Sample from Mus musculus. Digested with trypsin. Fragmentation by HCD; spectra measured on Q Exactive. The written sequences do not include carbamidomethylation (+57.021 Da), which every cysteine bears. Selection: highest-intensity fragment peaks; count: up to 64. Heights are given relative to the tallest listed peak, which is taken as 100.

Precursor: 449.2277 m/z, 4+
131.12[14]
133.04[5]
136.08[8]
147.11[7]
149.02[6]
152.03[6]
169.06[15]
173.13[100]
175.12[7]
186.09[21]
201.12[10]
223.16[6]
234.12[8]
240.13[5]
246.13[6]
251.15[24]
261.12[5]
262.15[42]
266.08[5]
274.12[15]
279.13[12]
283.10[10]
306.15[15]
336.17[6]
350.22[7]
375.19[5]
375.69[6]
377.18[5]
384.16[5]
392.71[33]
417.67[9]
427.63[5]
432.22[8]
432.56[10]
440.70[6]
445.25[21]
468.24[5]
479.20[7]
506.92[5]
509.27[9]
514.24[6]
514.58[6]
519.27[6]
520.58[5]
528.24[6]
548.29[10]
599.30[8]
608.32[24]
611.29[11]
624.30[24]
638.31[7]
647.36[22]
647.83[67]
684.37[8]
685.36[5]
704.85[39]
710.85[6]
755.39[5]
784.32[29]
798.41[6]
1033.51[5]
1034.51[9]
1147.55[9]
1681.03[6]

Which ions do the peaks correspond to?
173.13 a2; 175.12 y1; 201.12 b2; 240.13 b3-H2O; 262.15 y2; 306.15 y5++; 377.18 y3; 432.22 y11+++; 432.56 y11+++ isotope; 514.24 y4; 519.27 b10-NH3++; 599.30 y10++; 611.29 y5; 647.83 y11++; 684.37 int. PSLRTE; 704.85 y12++

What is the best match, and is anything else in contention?
1. SLGQNPSLRTEPHDSR (confidence 99%)
Likely also present: LHVCQKI/2 at m/z 449.25, with 251.15 b2; 350.22 b3; 548.29 y4; 638.31 b5; 647.36 y5